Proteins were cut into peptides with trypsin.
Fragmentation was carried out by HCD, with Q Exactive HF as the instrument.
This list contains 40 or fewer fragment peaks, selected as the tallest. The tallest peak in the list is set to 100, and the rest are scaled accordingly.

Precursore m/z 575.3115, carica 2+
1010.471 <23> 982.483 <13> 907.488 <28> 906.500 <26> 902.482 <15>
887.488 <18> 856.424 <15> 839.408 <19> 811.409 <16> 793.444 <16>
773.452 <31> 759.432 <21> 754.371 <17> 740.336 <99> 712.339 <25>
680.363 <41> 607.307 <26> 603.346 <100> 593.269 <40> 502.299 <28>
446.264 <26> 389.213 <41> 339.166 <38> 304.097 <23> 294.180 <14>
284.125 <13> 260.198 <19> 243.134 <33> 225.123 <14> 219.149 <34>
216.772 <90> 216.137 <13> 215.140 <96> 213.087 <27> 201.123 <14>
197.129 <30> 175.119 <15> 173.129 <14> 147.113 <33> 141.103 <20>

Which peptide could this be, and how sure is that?
ELNLSFGEIK (confident)

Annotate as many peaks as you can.
147.113: y1
215.140: a2
225.123: b2-H2O
243.134: b2
260.198: y2
339.166: b3-H2O
446.264: y4
680.363: y6
793.444: y7
907.488: y8
Further peaks fit a co-eluting peptide: DRSSFFVNGLTLGGQK (3+), giving y4 389.213, y5 502.299, b5 593.269, y6 603.346, b6 740.336, y8 773.452, b7 839.408, b9 1010.471